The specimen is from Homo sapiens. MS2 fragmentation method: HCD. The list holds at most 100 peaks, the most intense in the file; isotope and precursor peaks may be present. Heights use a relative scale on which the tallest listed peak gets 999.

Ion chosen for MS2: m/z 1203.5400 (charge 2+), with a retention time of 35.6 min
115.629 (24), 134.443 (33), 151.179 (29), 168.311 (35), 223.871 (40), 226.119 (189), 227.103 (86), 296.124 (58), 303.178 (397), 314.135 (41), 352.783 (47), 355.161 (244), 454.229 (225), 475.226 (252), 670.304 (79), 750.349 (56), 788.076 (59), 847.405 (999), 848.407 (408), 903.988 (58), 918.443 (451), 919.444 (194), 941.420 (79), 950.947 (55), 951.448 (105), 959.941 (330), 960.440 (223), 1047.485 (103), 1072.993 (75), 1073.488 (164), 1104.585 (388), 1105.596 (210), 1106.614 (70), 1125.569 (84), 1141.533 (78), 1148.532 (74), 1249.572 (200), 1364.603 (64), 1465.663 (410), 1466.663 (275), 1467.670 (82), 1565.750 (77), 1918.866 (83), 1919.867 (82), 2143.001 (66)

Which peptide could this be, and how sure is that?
{"SSSPEPQEVTDTTEAPFQGDQR": "confident"}

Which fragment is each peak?
226.119 int(PQ)
227.103 int(PE)
296.124 int(SPE-H2O)
303.178 y2+
314.135 int(SPE)
355.161 int(EPQ)
454.229 int(PQEV)
475.226 y4+
670.304 int(PQEVTD)
750.349 y6+
847.405 y7+
848.407 y7+ iso1
918.443 y8+
919.444 y8+ iso1
941.420 b9+
950.947 y17-H2O++
951.448 y17-H2O++ iso1
959.941 y17++
960.440 y17++ iso1
1047.485 y9+
1072.993 y19++
1073.488 y19++ iso1
1148.532 y10+
1249.572 y11+
1364.603 y12+
1465.663 y13+
1466.663 y13+ iso1
1467.670 y13+ iso2
1918.866 y17+
1919.867 y17+ iso1